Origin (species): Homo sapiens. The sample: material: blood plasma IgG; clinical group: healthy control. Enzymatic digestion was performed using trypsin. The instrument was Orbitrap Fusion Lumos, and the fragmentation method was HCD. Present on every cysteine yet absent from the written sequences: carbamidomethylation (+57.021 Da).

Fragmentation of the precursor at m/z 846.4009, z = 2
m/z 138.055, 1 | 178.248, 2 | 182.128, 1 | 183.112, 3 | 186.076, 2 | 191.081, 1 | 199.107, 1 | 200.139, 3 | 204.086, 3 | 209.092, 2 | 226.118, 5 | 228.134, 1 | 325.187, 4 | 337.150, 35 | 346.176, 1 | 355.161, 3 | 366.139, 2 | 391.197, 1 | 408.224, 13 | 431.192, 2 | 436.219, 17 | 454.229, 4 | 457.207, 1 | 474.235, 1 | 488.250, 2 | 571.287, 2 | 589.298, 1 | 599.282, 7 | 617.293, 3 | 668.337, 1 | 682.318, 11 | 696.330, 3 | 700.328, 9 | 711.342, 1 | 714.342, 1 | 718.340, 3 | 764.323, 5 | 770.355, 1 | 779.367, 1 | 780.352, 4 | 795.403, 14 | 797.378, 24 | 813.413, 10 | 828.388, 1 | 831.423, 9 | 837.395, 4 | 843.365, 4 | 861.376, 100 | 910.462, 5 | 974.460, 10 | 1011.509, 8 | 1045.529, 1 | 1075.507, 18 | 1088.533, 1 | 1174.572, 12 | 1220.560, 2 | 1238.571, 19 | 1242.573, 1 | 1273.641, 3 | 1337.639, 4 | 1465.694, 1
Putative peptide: EPQVYTLPPSREEM(+15.99) (leaning) / EPQVYTLPP(+15.99)SREEM (doubtful)
The peaks do not settle the modification site.
Peaks accounted for under the best match: 199.107 is a2, 200.139 is QV-CO internal, 209.092 is b2-H2O, 226.118 is PQ internal, 228.134 is QV internal, 325.187 is PQV internal, 337.150 is b3-H2O, 355.161 is b3, 391.197 is QVY internal, 431.192 is y7(2+), 436.219 is b4-H2O, 454.229 is b4, 488.250 is PQVY internal, 589.298 is a5, 599.282 is b5-H2O, 617.293 is b5, 696.330 is PPSREE internal, 700.328 is b6-H2O, 718.340 is b6, 764.323 is y6, 797.378 is y7-CH4SO, 813.413 is b7-H2O, 831.423 is b7, 837.395 is parent-H2O(2+), 843.365 is y7-H2O, 861.376 is y7, 910.462 is b8-H2O, 974.460 is y8, 1011.509 is y9-CH4SO, 1075.507 is y9, 1174.572 is y10-CH4SO, 1220.560 is y10-H2O, 1238.571 is y10, 1273.641 is y11-CH4SO, 1337.639 is y11, 1465.694 is y12